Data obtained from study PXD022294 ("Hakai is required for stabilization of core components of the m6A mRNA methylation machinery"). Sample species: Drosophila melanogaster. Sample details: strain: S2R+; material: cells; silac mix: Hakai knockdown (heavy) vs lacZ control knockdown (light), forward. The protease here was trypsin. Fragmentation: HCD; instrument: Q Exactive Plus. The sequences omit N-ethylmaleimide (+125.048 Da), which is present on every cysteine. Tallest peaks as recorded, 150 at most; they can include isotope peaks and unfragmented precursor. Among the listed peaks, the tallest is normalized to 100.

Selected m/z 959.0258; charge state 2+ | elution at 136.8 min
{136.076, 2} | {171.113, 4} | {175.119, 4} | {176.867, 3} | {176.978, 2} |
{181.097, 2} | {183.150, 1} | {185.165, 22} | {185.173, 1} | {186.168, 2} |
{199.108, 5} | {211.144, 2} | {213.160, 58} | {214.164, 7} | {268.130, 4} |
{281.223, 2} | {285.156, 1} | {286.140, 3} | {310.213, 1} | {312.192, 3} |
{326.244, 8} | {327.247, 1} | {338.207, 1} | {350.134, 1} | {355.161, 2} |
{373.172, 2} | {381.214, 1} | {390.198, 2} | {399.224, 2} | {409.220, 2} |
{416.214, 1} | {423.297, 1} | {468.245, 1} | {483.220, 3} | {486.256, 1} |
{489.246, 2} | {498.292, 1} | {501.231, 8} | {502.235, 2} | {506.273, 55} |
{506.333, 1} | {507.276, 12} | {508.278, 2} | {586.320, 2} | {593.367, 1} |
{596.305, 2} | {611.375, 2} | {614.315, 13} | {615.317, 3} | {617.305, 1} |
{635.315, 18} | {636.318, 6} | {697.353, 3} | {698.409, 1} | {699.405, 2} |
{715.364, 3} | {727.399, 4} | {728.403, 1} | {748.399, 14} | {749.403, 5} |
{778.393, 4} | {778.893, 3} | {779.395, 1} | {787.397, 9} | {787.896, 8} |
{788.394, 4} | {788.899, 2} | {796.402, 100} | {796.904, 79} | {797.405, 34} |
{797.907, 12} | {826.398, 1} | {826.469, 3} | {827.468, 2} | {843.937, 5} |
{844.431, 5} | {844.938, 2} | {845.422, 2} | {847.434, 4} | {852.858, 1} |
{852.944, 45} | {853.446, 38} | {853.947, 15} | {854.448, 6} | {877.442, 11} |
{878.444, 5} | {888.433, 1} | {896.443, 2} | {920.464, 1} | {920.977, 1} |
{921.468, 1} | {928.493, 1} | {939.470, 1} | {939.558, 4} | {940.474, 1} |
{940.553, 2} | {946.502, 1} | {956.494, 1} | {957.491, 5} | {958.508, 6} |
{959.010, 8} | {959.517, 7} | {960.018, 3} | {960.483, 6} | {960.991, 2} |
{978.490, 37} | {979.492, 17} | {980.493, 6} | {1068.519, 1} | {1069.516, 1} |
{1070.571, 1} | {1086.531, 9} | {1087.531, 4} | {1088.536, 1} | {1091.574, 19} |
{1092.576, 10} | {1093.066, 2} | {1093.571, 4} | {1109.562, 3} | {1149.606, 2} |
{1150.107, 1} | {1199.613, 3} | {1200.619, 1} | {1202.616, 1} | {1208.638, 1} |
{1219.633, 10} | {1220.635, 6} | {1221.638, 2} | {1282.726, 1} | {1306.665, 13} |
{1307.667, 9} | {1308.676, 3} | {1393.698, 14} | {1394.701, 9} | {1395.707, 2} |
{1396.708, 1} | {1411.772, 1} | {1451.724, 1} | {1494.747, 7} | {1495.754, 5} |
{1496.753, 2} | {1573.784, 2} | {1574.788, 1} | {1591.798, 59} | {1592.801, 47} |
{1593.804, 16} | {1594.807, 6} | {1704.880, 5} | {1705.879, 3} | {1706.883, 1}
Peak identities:
m/z 171.11: int(PT-CO)
m/z 175.12: y1
m/z 181.10: int(PT-H2O)
m/z 183.15: int(LP-CO)
m/z 185.17: a2
m/z 186.17: a2 isotope
m/z 199.11: int(PT)
m/z 211.14: int(LP)
m/z 213.16: b2
m/z 214.16: b2 isotope
m/z 268.13: int(PTS-H2O)
m/z 286.14: int(PTS)
m/z 310.21: int(VLP)
m/z 312.19: int(LPT)
m/z 326.24: b3
m/z 327.25: b3 isotope
m/z 373.17: int(PTSS)
m/z 399.22: int(LPTS)
m/z 409.22: y3
m/z 416.21: int(SSQI)
m/z 423.30: b4
m/z 489.25: y4-NH3
m/z 501.23: int(PTSSQ)
m/z 502.24: int(PTSSQ) isotope
m/z 506.27: y4
m/z 506.33: b5-H2O
m/z 507.28: y4 isotope
m/z 508.28: y4 2nd isotope
m/z 593.37: b6-H2O
m/z 611.38: b6
m/z 614.32: int(PTSSQI)
m/z 615.32: int(PTSSQI) isotope
m/z 617.31: y5-H2O
m/z 635.32: y5
m/z 636.32: y5 isotope
m/z 697.35: y12^2+
m/z 698.41: b7
m/z 748.40: y6
m/z 749.40: y6 isotope
m/z 787.40: y14-H2O^2+
m/z 787.90: y14-H2O^2+ isotope
m/z 788.39: y14-H2O^2+ 2nd isotope
m/z 788.90: y14-H2O^2+ 3rd isotope
m/z 796.40: y14^2+
m/z 796.90: y14^2+ isotope
m/z 797.41: y14^2+ 2nd isotope
m/z 797.91: y14^2+ 3rd isotope
m/z 826.47: b8
m/z 827.47: b8 isotope
m/z 843.94: y15-H2O^2+
m/z 844.43: y15-H2O^2+ isotope
m/z 844.94: y15-H2O^2+ 2nd isotope
m/z 852.94: y15^2+
m/z 853.45: y15^2+ isotope
m/z 853.95: y15^2+ 2nd isotope
m/z 854.45: y15^2+ 3rd isotope
m/z 877.44: y7
m/z 878.44: y7 isotope
m/z 939.56: b9
m/z 940.55: b9 isotope
m/z 978.49: y8
m/z 979.49: y8 isotope
m/z 980.49: y8 2nd isotope
m/z 1091.57: y9
m/z 1092.58: y9 isotope
m/z 1093.57: y9 2nd isotope
m/z 1202.62: y10-NH3
m/z 1219.63: y10
m/z 1220.64: y10 isotope
m/z 1221.64: y10 2nd isotope
m/z 1282.73: b12
m/z 1306.67: y11
m/z 1307.67: y11 isotope
m/z 1308.68: y11 2nd isotope
m/z 1393.70: y12
m/z 1394.70: y12 isotope
m/z 1395.71: y12 2nd isotope
m/z 1396.71: y12 3rd isotope
m/z 1411.77: b13
m/z 1494.75: y13
m/z 1495.75: y13 isotope
m/z 1496.75: y13 2nd isotope
m/z 1573.78: y14-H2O
m/z 1574.79: y14-H2O isotope
m/z 1591.80: y14
m/z 1592.80: y14 isotope
m/z 1593.80: y14 2nd isotope
m/z 1594.81: y14 3rd isotope
m/z 1704.88: y15
m/z 1705.88: y15 isotope
m/z 1706.88: y15 2nd isotope
Peptide matches:
1. LVLPTSSQITELEPSFR - confident
PTMs: none
Formula: C86H141N21O28
Intensity explained: 88%
Protein: Tubulin-specific chaperone E (Tbce, A1Z6J5)
Location: 194-210
Protein's organism: Drosophila melanogaster